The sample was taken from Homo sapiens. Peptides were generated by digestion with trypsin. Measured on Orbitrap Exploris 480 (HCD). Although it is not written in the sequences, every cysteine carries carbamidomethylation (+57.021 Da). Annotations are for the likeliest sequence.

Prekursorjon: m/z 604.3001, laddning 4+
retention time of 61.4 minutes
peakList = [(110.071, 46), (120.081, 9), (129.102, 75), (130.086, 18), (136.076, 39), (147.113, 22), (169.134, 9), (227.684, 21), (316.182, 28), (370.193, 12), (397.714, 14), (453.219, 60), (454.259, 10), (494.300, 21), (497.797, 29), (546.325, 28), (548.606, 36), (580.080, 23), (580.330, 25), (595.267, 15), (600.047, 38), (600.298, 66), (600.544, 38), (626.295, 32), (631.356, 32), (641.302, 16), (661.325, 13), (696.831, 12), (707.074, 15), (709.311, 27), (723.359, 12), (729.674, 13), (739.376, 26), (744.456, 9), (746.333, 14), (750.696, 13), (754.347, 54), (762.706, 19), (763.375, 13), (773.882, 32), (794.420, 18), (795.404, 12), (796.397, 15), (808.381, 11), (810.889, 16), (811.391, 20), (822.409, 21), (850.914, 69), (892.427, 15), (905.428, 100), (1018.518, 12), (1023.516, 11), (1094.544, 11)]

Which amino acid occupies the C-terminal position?
K = lysine.

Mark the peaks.
110.071 is immonium H, 120.081 is immonium F, 129.102 is y1-H2O, 130.086 is y1-NH3, 136.076 is immonium Y, 147.113 is y1, 316.182 is y5++, 397.714 is y6++, 454.259 is y7++, 494.300 is y4, 600.047 is prec-NH3++++, 600.298 is prec-NH3++++ isotope, 600.544 is prec-NH3++++ 2nd isotope, 631.356 is y5, 661.325 is b10++, 696.831 is b11++, 729.674 is y17+++, 754.347 is b12++, 762.706 is y18+++, 794.420 is y6, 810.889 is b13++, 811.391 is b13++ isotope, 892.427 is b14++

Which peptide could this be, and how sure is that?
KVEQCRDEYLADLYHFVTK [near certain, 99%]

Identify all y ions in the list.
y1, y4, y5, y6, y7, y17 and y18.

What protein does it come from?
Bargin (BARGIN, Q6ZT62), residues 209 to 227 (shared; other genes: 1).